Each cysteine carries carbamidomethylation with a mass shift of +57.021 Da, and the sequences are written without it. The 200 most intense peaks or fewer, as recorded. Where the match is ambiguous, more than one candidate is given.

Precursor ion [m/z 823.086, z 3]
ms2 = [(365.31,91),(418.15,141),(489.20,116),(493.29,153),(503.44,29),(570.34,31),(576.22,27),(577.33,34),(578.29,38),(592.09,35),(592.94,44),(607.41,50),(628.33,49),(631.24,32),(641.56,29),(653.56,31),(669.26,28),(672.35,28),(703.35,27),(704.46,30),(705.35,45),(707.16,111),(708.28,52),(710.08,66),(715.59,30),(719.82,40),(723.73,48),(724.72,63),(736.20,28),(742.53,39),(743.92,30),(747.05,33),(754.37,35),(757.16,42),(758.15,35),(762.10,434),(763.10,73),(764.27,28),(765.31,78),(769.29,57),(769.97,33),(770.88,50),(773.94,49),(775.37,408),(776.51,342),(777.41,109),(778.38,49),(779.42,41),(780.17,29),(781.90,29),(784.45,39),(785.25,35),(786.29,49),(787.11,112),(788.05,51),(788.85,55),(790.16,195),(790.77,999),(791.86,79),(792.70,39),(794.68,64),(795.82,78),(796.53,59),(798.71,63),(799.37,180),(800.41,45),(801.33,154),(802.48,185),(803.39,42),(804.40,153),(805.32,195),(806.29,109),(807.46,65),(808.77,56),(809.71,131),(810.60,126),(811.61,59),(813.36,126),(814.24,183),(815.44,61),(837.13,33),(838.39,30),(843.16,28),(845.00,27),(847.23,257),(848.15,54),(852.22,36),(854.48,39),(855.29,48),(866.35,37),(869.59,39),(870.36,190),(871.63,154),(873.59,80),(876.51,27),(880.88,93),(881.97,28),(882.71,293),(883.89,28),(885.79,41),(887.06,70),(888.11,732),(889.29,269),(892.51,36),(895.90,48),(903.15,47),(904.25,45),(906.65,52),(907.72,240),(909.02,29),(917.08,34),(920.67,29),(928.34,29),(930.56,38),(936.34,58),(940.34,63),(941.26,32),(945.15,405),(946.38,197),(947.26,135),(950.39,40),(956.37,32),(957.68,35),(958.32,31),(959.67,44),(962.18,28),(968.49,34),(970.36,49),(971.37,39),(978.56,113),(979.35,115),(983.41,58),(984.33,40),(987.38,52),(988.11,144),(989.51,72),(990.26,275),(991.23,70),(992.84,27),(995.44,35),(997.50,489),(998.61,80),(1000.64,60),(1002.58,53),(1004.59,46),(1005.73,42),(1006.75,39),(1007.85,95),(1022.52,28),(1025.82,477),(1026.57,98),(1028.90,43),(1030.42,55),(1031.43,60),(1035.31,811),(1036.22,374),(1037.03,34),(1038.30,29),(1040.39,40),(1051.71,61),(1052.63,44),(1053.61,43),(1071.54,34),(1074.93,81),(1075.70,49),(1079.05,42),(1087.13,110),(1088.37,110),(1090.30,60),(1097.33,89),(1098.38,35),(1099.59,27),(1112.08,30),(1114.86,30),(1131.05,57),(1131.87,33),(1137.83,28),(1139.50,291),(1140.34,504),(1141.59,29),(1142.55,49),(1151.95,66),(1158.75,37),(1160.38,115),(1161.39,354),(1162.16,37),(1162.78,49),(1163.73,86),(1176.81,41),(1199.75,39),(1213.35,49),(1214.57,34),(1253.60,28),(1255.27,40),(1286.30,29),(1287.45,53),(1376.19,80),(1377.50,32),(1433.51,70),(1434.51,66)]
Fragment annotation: [(365.31, "y3"), (493.29, "y4"), (707.16, "y6"), (870.36, "y7"), (983.41, "y8"), (762.10, "y13++"), (790.77, "y14++"), (847.23, "y15++"), (882.71, "y16++"), (990.26, "y18++"), (1025.82, "y19++"), (1074.93, "y20++"), (1139.50, "y21++"), (418.15, "b3"), (489.20, "b4"), (775.37, "b7"), (888.11, "b8"), (945.15, "b9"), (799.37, "b15++"), (880.88, "b16++"), (988.11, "b18++"), (1161.39, "b21++"), (708.28, "y6 13C"), (889.29, "b8 13C"), (984.33, "y8 13C")]
Rank 1: [+42.0106]-M[+15.9949]EVASQALGPLVTELYDVQAFK
Estimated confidence: confident, 99%
Close rivals: none in contention
PTMs: acetylation on the N-terminus and oxidation on M1 | Elemental formula: C111H175N25O36S | Calculated monoisotopic mass: 2466.2352 Da | Share of listed intensity explained: 35% | Bond coverage: 14 of 21 | Organism: Mus musculus | Observed mass: 2466.236 Da | Order not shown by the fragments: S5-Q6, P10-E14, D17-V18, A20-F21

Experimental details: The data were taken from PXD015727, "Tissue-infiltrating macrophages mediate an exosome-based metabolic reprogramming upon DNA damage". The sample was prepared from Mus musculus. Sample details: run type: fraction series; material: bone marrow-derived macrophage conditioned medium; medium: serum-free medium; time: 24 hours culture; extract: SDS-PAGE gel slices, in-gel trypsin digest. Peptides were generated by digestion with trypsin. The mass spectrometer was LTQ Orbitrap. The fragment scans are low resolution (about ±0.5 m/z).